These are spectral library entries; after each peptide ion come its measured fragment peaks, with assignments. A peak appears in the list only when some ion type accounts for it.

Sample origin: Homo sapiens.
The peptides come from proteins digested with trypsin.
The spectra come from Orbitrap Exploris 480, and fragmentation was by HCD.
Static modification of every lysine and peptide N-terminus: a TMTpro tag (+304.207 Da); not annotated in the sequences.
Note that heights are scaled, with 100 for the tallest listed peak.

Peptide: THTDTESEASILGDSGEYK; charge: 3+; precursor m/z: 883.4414
mz 110.071 abund 47 H immonium
mz 305.214 abund 69 tag ion
mz 380.201 abund 49 b4²⁺
mz 406.262 abund 28 b1
mz 430.726 abund 34 b5²⁺
mz 451.320 abund 100 y1
mz 495.247 abund 73 b6²⁺
mz 529.758 abund 50 b7-H2O²⁺
mz 538.763 abund 54 b7²⁺
mz 543.322 abund 28 b2
mz 594.279 abund 59 b8-H2O²⁺
mz 603.284 abund 75 b8²⁺
mz 614.381 abund 51 y2
mz 638.802 abund 72 b9²⁺
mz 673.311 abund 62 b10-H2O²⁺
mz 759.396 abund 30 b4
mz 1059.527 abund 34 y7
Estimated confidence: 0.99